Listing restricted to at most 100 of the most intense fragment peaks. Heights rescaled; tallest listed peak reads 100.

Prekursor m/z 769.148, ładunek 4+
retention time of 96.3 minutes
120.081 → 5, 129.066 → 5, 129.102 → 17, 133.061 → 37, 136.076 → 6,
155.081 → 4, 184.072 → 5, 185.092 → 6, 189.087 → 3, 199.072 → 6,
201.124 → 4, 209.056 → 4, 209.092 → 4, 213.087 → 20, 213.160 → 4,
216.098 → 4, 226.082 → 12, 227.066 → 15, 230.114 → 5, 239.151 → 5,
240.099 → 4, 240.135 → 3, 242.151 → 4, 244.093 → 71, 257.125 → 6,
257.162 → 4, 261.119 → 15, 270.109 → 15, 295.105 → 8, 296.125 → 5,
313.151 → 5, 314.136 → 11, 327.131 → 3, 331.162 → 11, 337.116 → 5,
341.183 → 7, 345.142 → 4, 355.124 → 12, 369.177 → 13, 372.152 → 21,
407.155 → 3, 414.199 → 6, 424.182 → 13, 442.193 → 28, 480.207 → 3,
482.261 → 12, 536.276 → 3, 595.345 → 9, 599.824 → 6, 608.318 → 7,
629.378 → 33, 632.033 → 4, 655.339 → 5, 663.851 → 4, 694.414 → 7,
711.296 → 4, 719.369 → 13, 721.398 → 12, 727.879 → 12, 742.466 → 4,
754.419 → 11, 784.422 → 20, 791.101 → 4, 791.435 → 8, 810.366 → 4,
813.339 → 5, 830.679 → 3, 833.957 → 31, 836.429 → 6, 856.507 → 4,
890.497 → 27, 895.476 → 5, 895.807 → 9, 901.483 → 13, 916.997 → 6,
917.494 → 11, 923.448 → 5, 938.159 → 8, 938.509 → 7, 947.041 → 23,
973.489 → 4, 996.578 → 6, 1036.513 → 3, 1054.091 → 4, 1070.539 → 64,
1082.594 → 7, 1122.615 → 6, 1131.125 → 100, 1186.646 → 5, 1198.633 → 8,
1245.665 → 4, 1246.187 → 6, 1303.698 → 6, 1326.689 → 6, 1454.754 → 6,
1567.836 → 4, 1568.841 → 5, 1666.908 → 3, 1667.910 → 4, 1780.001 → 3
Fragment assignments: 608.318 (y5), 721.398 (y6), 836.429 (y7), 973.489 (y8), 1070.539 (y9), 1198.633 (y10), 599.824 (y10^2), 1326.689 (y11), 663.851 (y11^2), 1454.754 (y12), 727.879 (y12^2), 1567.836 (y13), 784.422 (y13^2), 1666.908 (y14), 833.957 (y14^2), 1780.001 (y15), 890.497 (y15^2), 947.041 (y16^2), 996.578 (y17^2), 1054.091 (y18^2), 1082.594 (y19^2), 1131.125 (y20^2), 754.419 (y20^3), 1245.665 (y22^2), 901.483 (y24^3), 244.093 (b2), 372.152 (b3), 813.339 (b7), 655.339 (y11-NH3^2), 719.369 (y12-NH3^2), 1122.615 (y20-NH3^2), 1186.646 (y21-NH3^2), 226.082 (b2-H2O), 227.066 (b2-NH3), 355.124 (b3-NH3), 216.098 (a2), 155.081 (int. PG), 185.092 (int. PD-CO), 213.087 (int. PD), 213.160 (int. VI), 230.114 (int. TQ), 242.151 (int. LQ), 257.125 (int. QQ), 257.162 (int. QK), 270.109 (int. PGD), 296.125 (int. PDT-H2O), 314.136 (int. PDT), 327.131 (int. DTQ-H2O), 345.142 (int. DTQ), 369.177 (int. PGDV), 442.193 (int. QPDT), 482.261 (int. PGDVI), 595.345 (int. PGDVII), 120.081 (immonium F), 1568.841 (y13 13C), 1667.910 (y14 13C)
Suggested sequence: DQQPDTQPGDVIIVLQQKPHDIFQRTG
Match confidence: 99%
Modifications: none
Backbone bonds with an ion: 19 of 26
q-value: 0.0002
Source protein: DnaJ homolog subfamily A member 2-like (LOC113501015, A0A7E5WAV9)
Protein positions: 232-258
Organism: Trichoplusia ni
Neutral mass: 3072.563 Da
Residues the ladder does not order: D1-Q2, P4-D5, T6-Q7, F23-G27

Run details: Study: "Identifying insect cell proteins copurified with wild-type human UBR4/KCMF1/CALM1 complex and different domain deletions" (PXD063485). Derived from Trichoplusia ni. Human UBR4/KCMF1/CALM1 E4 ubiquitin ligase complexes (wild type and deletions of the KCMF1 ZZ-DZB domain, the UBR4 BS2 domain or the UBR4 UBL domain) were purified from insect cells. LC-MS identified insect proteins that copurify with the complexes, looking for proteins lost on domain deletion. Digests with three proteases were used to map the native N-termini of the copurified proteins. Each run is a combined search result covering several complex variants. Cleavage enzyme: Asp-N. Spectra from Orbitrap Exploris 480, fragmentation method HCD.